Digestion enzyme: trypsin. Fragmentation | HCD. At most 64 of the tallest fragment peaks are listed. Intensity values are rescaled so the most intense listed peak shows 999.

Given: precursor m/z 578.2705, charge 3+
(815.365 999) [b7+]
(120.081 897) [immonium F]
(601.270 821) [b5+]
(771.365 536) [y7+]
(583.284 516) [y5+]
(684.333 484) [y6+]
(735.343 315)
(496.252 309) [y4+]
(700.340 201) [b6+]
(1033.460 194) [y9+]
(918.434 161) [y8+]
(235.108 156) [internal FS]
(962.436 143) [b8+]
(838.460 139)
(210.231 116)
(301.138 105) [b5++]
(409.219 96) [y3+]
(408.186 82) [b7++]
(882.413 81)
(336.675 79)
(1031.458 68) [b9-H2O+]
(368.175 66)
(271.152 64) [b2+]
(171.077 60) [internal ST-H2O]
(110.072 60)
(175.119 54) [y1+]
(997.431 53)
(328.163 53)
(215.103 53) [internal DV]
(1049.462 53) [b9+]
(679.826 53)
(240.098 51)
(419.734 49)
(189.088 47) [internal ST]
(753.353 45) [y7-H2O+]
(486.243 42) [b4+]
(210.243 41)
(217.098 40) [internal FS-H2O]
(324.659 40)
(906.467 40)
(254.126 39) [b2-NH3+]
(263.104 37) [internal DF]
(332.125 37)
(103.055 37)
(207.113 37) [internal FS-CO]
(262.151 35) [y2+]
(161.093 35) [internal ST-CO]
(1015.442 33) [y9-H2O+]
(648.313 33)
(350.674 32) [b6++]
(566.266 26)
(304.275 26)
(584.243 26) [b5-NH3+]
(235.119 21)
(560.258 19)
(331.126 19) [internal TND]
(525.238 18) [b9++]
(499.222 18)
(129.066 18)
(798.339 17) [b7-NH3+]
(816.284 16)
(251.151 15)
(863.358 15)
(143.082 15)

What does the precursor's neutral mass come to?
The neutral mass is 1731.790 Da, from (m/z − 1.00728) × 3.

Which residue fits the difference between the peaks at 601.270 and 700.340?
With a residue mass of 99.068, valine (V) matches the gap of 99.070.

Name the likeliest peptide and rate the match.
NRTNDVDFSTSSFSR
Conf.: very high, 99%

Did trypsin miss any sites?
1 missed, following R2.